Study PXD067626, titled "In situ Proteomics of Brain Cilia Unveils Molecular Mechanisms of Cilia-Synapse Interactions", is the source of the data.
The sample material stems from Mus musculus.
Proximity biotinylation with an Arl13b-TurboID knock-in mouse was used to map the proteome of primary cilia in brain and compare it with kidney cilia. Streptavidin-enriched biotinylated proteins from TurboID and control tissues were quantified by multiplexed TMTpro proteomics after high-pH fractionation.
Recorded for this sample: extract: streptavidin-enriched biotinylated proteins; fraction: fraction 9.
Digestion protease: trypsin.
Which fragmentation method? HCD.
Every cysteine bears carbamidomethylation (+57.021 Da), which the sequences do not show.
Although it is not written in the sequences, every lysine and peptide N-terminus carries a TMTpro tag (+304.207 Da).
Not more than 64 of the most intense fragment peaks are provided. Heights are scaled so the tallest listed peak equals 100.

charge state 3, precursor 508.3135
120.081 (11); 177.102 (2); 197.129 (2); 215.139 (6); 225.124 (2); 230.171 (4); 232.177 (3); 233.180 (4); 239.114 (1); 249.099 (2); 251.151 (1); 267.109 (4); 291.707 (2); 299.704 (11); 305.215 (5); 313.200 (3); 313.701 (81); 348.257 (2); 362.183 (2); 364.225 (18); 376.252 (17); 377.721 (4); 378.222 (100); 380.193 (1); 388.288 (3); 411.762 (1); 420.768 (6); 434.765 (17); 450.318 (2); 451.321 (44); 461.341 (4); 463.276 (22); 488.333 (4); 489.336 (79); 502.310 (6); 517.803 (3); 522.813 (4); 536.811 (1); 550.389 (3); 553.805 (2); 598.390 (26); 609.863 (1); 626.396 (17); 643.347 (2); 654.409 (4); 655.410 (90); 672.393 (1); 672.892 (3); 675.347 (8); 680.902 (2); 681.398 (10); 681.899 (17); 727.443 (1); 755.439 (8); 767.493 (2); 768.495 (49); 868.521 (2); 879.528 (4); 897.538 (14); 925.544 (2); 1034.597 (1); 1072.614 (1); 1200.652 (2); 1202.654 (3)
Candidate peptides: {"ALHELGFK": "high, 99%"}
Chemical formula: C59[13C]14H117N13[15N]4O17
Calculated monoisotopic mass: 1521.9164 Da
Precursor error: +1.5 ppm
Neutral mass: 1521.919 Da
Order not shown by the fragments: none
Peak identities: immonium F at 120.081, internal HE-CO at 239.114, internal HE-H2O at 249.099, internal LH at 251.151, internal HE at 267.109, intact tag at 305.215, b3++ at 313.701, a1 at 348.257, internal LHE-H2O at 362.183, b1 at 376.252, b4++ at 378.222, internal LHE at 380.193, b5++ at 434.765, y1 at 451.321, a2 at 461.341, b6++ at 463.276, b2 at 489.336, precursor-H2O+++ at 502.310, y6++ at 517.803, b7++ at 536.811, y2 at 598.390, b3 at 626.396, y3 at 655.410, a4 at 727.443, b4 at 755.439, y4 at 768.495, b5 at 868.521, y5-H2O at 879.528, y5 at 897.538, b6 at 925.544, y6 at 1034.597, b7 at 1072.614